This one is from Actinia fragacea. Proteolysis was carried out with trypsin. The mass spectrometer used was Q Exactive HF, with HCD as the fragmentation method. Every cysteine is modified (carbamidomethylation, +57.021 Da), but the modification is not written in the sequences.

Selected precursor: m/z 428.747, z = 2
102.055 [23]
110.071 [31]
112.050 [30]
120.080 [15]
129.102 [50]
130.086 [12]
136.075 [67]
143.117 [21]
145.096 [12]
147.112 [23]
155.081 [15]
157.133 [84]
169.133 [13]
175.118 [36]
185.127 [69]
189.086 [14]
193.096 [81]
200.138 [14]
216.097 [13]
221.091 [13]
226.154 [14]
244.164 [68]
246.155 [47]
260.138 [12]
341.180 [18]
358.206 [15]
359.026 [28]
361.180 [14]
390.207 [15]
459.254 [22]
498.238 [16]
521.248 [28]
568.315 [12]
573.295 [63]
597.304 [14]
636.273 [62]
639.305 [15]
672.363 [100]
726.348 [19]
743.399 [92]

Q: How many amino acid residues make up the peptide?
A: Number of residues: 8.

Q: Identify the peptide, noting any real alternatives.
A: IAVNTNPK
Conf.: confident

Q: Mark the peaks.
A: {"129.102": "y1-H2O", "130.086": "y1-NH3", "147.112": "y1", "157.133": "a2", "185.127": "b2", "216.097": "internal NT", "226.154": "y2-H2O", "244.164": "y2", "341.180": "y3-NH3", "358.206": "y3", "459.254": "y4", "573.295": "y5", "672.363": "y6", "743.399": "y7"}

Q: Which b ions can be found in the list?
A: b2.

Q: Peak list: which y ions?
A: y1, y2, y3, y4, y5, y6 and y7.

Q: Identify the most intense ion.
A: m/z 672.363, ion y6, the last 6 residues (VNTNPK), charge 1+.